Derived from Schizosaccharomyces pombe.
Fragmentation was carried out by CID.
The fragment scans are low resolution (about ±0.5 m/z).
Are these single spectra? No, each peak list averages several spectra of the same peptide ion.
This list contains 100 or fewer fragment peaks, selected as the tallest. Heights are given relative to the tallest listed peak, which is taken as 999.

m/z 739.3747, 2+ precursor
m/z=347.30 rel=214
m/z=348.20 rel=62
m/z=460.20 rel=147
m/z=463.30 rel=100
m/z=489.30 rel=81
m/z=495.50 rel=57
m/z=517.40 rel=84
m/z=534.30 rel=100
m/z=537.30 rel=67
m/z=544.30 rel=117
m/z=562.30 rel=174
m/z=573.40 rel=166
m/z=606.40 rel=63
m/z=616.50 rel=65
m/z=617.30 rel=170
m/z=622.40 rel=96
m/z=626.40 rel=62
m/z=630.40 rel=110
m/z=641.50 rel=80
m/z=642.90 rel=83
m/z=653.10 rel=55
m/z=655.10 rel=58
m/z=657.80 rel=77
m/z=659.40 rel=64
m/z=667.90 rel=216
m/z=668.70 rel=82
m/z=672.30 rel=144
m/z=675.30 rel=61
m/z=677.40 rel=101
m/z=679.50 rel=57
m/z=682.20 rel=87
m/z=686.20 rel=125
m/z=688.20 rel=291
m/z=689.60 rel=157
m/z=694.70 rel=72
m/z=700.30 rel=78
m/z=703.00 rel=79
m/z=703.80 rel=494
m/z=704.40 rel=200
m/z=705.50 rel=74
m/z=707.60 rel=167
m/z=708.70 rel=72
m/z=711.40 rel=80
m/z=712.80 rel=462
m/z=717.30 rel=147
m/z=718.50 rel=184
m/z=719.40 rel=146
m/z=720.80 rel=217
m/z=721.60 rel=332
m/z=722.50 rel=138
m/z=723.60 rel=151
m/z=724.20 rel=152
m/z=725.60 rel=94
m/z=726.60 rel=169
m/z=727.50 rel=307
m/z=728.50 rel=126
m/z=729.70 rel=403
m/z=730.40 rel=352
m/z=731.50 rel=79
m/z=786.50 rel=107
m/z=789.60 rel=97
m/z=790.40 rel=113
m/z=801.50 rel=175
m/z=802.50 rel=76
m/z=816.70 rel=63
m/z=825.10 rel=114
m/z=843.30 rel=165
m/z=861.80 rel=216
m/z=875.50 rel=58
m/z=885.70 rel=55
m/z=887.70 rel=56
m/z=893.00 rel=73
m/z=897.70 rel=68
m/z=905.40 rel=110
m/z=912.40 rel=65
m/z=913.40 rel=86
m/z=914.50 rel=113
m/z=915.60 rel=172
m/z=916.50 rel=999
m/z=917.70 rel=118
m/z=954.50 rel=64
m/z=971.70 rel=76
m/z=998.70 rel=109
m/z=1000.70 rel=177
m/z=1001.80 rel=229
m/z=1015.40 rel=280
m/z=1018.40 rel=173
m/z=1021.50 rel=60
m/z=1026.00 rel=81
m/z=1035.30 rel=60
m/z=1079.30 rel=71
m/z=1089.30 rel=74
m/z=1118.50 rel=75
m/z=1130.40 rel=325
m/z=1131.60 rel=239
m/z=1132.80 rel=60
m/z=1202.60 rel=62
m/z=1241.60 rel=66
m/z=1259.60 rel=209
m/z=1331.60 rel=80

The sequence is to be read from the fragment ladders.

From precursor m/z 739.3747 and charge 2+, the neutral mass comes to 1476.735 Da.

y ladder (C-terminus first), start = water + proton (19.018):
y? 347.30: +328.28 = unidentified residues
y? 460.20: +112.90 = L/I
y? 573.40: +113.20 = L/I
y? 688.20: +114.80 = D
y? 801.50: +113.30 = L/I
y? 916.50: +115.00 = D
y? 1015.40: +98.90 = V
y? 1130.40: +115.00 = D
y? 1259.60: +129.20 = E
Last y ion to MH+: 218.14 = a mass that would fit A + F, or A + M(+15.99), or C + D, or M + S

Beginning at a proton (1.007), read the b ions from the N-terminus:
b? 463.30: +462.29 = unidentified residues
b? 562.30: +99.00 = V
b? 677.40: +115.10 = D
b? 790.40: +113.00 = L/I
b? 905.40: +115.00 = D
b? 1018.40: +113.00 = L/I
b? 1202.60: +184.20 = a mass that would fit A + L/I, or P + S
b? 1331.60: +129.00 = E
From the last b ion to the whole peptide (MH+ - H2O): 128.13 = K/Q

Given the precursor mass, the b ion at 1202.60 and the y ion at 347.30 break bonds that are 71.15 apart: A

From these steps alone: [218.14 Da]EDVDLDLLAE(K/Q). L stands for leucine or isoleucine, which have the same mass.

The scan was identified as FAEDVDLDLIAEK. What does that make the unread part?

Gap 218.14 -> FA (218.106)
Calculated mass 1476.735 Da; observed 1476.735 Da.

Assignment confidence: 99%
Assigned peaks:
347.30,y3
460.20,y4
463.30,b4
534.30,a5
544.30,b5-H2O
562.30,b5
573.40,y5
630.40,y11++
659.40,b6-H2O
677.40,b6
688.20,y6
730.40,p-H2O++
790.40,b7
801.50,y7
802.50,y7 isotope
905.40,b8
916.50,y8
1015.40,y9
1018.40,b9
1130.40,y10
1202.60,b11
1241.60,y11-H2O
1259.60,y11
1331.60,b12